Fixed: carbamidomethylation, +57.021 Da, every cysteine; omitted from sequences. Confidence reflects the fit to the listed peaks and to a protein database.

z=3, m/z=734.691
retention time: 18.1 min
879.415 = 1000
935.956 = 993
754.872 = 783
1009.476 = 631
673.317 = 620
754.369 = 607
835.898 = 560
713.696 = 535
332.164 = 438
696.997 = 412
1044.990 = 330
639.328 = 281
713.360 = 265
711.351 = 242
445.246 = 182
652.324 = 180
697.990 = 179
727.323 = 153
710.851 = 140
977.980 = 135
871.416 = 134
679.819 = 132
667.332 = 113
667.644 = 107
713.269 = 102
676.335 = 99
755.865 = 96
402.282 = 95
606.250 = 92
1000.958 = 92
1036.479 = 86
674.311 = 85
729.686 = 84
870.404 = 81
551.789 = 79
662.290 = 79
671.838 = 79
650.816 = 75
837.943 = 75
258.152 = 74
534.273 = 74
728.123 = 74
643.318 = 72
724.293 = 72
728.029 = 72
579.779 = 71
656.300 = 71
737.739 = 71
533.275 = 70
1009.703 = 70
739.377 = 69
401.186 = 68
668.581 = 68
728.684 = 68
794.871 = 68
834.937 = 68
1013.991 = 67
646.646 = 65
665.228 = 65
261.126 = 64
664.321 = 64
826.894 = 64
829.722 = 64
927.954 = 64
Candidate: IAM[Oxidation]LSYSSGSSGKGDEVDKVR
Certainty: 99%
Mods: oxidation on M3; Formula: C91H152N26O35S; Theoretical neutral mass: 2201.0634 Da; Explained intensity: 70%; Bond coverage: 10 of 20; Observed mass: 2201.051 Da; Order not shown by the fragments: G9-S11, G12-D18, K19-R21
Annotation: 261.126 is int(M[Oxidation]L) | 332.164 is b(3) | 402.282 is y(3) | 445.246 is b(4) | 551.789 is y(10)^2 | 667.332 is y(13)^2 | 673.317 is y(19)^3 | 696.997 is y(20)^3 | 710.851 is y(14)^2 | 711.351 is y(14)^2 iso1 | 713.360 is parent-CH4SO^3 | 713.696 is parent-CH4SO^3 iso1 | 728.684 is parent-H2O^3 | 754.369 is y(15)^2 | 754.872 is y(15)^2 iso1 | 826.894 is y(16)-H2O^2 | 835.898 is y(16)^2 | 870.404 is y(17)-H2O^2 | 879.415 is y(17)^2 | 935.956 is y(18)^2 | 1000.958 is y(19)-NH3^2 | 1009.476 is y(19)^2 | 1036.479 is y(20)-NH3^2 | 1044.990 is y(20)^2

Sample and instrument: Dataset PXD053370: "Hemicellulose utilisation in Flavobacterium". The analysed material came from Flavobacterium sp. F52. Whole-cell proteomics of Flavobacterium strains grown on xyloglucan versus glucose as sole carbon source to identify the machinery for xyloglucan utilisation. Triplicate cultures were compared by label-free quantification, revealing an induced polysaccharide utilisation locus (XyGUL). The sample: strain: DSM2064 (UW101); material: whole cells; medium: minimal A medium with glucose. Protease: trypsin. Measured on Orbitrap Fusion.